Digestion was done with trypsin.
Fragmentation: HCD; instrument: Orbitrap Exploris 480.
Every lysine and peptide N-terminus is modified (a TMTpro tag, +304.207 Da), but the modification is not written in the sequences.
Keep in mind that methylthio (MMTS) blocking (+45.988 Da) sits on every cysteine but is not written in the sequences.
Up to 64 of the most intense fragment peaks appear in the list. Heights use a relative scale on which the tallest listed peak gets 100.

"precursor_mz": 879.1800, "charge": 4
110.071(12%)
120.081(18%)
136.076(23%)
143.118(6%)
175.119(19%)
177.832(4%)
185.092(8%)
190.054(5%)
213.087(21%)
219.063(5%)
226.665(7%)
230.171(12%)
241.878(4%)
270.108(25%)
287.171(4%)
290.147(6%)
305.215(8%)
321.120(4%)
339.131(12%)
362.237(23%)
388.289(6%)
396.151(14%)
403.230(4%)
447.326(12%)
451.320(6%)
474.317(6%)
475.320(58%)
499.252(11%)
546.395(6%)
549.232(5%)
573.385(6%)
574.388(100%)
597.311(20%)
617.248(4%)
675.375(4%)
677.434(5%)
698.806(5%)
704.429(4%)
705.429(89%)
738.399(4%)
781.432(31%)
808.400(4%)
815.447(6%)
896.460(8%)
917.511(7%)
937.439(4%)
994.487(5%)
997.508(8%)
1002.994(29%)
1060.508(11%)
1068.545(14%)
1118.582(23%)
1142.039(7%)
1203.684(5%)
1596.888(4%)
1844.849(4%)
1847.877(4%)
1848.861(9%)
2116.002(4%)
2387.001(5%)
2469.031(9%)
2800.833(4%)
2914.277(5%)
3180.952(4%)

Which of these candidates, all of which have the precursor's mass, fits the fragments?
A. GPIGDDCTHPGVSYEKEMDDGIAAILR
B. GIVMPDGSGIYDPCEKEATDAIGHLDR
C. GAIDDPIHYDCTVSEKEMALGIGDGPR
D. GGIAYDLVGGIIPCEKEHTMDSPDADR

Option: B; peptide: GIVMPDGSGIYDPCEKEATDAIGHLDR.

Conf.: firm
Fragment assignments:
175.119,y1+
290.147,y2+
403.230,y3+
597.311,y5+
781.432,y7+
896.460,y8+
997.508,y9+
499.252,y9++
1068.545,y10+
815.447,y12++
1002.994,y15++
1060.508,y16++
1142.039,y17++
362.237,b1+
475.320,b2+
574.388,b3+
705.429,b4+
917.511,b6+
1118.582,b9+
994.487,y15-NH3++
447.326,a2+
546.395,a3+
677.434,a4+
185.092,internal PD-CO
213.087,internal PD
270.108,internal PDG
808.400,internal PCEK
937.439,internal PCEKE
110.071,immonium H
136.076,immonium Y
305.215,intact tag